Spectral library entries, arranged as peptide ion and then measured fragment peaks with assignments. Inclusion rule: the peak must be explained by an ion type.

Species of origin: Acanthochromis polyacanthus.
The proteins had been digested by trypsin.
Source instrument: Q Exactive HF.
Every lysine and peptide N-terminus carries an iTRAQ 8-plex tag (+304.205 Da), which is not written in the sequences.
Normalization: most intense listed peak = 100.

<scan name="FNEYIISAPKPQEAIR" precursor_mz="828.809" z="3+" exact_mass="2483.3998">
<productMz>1513.888 1400.812 1242.743 1090.592 1084.585 971.515 858.426 713.394 695.364 566.324 452.275 407.156 359.240 305.210 288.203 175.119 136.076 102.055 101.071</productMz>
<rel_int>12 22 36 12 16 47 61 64 64 15 33 13 19 67 8 100 80 14 14</rel_int>
<annotation>"y11" "y10" "y8" "b14-17^2+" "b6" "b5" "b4" "y6" "b3" "b2" "b1" "NEY internal" "y3" "intact tag" "y2" "y1" "Imm-Y" "Imm-E" "Imm-Q"</annotation>
</scan>
Confidence in the match: secure, 99%

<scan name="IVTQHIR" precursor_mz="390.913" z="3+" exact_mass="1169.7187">
<productMz>753.438 654.365 637.344 553.322 536.296 517.364 425.261 418.294 408.235 367.172 288.202 271.177 251.149 230.112 223.155 201.124 175.119 173.128 158.092 112.087 110.072 101.071</productMz>
<rel_int>12 43 4 20 11 14 38 100 14 12 24 4 12 3 11 3 79 9 9 5 57 18</rel_int>
<annotation>"y6" "y5" "y5-17" "y4" "y4-17" "b2" "y3" "b1" "y3-17" "TQH internal" "y2" "y2-17" "HI internal" "TQ internal" "HI-28 internal" "VT internal" "y1" "VT-28 internal" "y1-17" "Imm-R-17" "Imm-H" "Imm-Q"</annotation>
</scan>
Confidence in the match: secure, 99%

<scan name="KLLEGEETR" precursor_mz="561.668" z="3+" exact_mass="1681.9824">
<productMz>946.482 833.401 720.318 702.302 591.271 405.209 369.256 305.212 276.167 259.141 175.119 158.092 112.087 102.055</productMz>
<rel_int>34 25 20 5 30 15 8 18 100 13 54 19 7 7</rel_int>
<annotation>"y8" "y7" "y6" "y6-18" "y5" "y3" "b1^2+" "intact tag" "y2" "y2-17" "y1" "y1-17" "Imm-R-17" "Imm-E"</annotation>
</scan>
Confidence in the match: secure, 99%

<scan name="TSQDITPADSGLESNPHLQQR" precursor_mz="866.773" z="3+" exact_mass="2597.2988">
<productMz>1648.801 1480.714 1377.683 1365.680 1278.651 1233.626 1221.629 1108.557 1090.550 979.510 950.510 932.502 892.481 849.461 821.466 778.433 761.404 736.377 681.381 621.349 544.321 493.290 431.237 428.178 406.259 389.724 385.172 371.157 331.124 330.167 305.211 303.178 284.125 235.119 215.140 207.126 175.119 169.098 141.103 110.072</productMz>
<rel_int>13 10 17 13 11 11 4 31 7 47 78 30 20 50 4 100 4 88 18 13 45 12 38 9 20 4 8 12 9 5 12 17 52 16 5 7 29 13 16 7</rel_int>
<annotation>"y15" "y13" "b11" "y12" "y11" "b9" "y10" "y9" "y9-18" "y8" "b6" "b6-18" "y7" "b5" "a5" "y6" "y6-17" "b4" "y5" "b3" "y4" "b2" "y3" "ESNP internal" "b1" "y6^2+" "TPAD internal" "PADS internal" "SQD internal" "DIT internal" "intact tag" "y2" "PAD internal" "PH internal" "IT internal" "PH-28 internal" "y1" "PA internal" "PA-28 internal" "Imm-H"</annotation>
</scan>
Confidence in the match: secure, 99%

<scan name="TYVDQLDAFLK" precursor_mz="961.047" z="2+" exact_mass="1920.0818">
<productMz>1515.823 1470.755 1357.691 1352.750 1253.695 1210.620 1139.582 1138.658 1121.630 1024.559 911.472 897.529 783.403 782.510 711.471 668.388 640.389 569.322 564.399 551.310 541.327 472.204 451.315 406.259 305.211 136.076</productMz>
<rel_int>4 8 16 5 10 22 38 4 10 15 30 13 46 38 14 44 11 37 29 15 16 4 100 45 34 9</rel_int>
<annotation>"y10" "b10" "b9" "y9" "y8" "b8" "b7" "y7" "y7-17" "b6" "b5" "y5" "b4" "y4" "y3" "b3" "a3" "b2" "y2" "b2-18" "a2" "DQLD internal" "y1" "b1" "intact tag" "Imm-Y"</annotation>
</scan>
Confidence in the match: secure, 99%

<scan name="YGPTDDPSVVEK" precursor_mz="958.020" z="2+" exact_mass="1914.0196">
<productMz>1464.712 1236.603 1119.519 1077.599 962.581 953.449 838.426 723.397 679.424 580.360 525.294 468.274 451.316 440.278 305.210</productMz>
<rel_int>6 14 13 12 83 74 33 4 30 32 49 100 76 34 49</rel_int>
<annotation>"b11" "b9" "b8-18" "y7" "y6" "b6" "b5" "b4" "y3" "y2" "b2" "b1" "y1" "a1" "intact tag"</annotation>
</scan>
Confidence in the match: secure, 99%